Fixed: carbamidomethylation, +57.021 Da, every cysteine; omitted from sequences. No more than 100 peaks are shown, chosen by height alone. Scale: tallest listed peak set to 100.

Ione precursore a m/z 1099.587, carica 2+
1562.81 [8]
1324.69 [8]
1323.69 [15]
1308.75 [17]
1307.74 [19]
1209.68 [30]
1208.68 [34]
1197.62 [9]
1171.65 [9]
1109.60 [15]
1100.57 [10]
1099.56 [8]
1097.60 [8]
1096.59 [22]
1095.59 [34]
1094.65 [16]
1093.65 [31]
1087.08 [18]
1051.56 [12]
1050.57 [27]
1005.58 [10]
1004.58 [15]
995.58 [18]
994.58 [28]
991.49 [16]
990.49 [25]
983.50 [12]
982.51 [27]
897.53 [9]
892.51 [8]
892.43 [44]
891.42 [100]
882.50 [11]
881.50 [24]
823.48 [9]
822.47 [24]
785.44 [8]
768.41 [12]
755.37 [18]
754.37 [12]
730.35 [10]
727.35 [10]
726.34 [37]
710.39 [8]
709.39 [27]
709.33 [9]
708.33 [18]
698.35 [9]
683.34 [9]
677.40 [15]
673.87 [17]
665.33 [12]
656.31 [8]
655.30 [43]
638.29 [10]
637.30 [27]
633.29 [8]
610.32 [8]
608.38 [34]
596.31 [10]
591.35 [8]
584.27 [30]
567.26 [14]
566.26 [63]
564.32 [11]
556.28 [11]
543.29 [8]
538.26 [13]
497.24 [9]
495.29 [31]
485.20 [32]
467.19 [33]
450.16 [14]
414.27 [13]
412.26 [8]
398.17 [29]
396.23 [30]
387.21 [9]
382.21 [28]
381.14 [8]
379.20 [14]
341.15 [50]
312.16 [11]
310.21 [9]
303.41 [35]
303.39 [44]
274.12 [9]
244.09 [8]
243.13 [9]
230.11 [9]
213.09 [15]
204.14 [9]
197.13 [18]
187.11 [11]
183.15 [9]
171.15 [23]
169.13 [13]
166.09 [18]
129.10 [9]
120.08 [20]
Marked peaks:
166.09 y1 +F
891.42 y9
990.49 y10 +V
312.16 b3 +DVP
596.31 b6 +VGQ
709.39 b7 +L
822.47 b8 +L
982.51 b9 +C
1095.59 b10 +I
1208.68 b11 +I
1307.74 b12 +V
187.11 a2
310.21 int IVP
341.15 int PDQ
382.21 int PVGQ
387.21 int LLC
398.17 int PDQG
412.26 int GQLL
485.20 int PDQGS
495.29 int PVGQL
584.27 int PDQGSV
608.38 int PVGQLL
120.08 imm. F
710.39 b7 iso1
823.48 b8 iso1
892.43 y9 iso1
983.50 b9 iso1
991.49 y10 iso1
1096.59 b10 iso1
1097.60 b10 iso2
1209.68 b11 iso1
1308.75 b12 iso1
Call: DVPVGQLLCIIVPDQGSVAAF
Probability correct: 0.99
Mods: only the fixed ones
Chemical formula: C99H160N24O30S
Theoretical neutral mass: 2197.1453 Da
Share of listed intensity explained: 43%
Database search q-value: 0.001
Protein match: dihydrolipoyllysine-residue acetyltransferase (Dlat, Q9VM14)
Protein positions: 145-165
Taxon: Drosophila melanogaster
Measured neutral mass: 2197.159 Da
Residues whose order the peaks leave open: D1-P3, V4-Q6, P13-A20

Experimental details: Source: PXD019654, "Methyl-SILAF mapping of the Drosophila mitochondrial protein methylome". In terms of species, the sample is from Drosophila melanogaster. The protease here was trypsin. These are HCD spectra.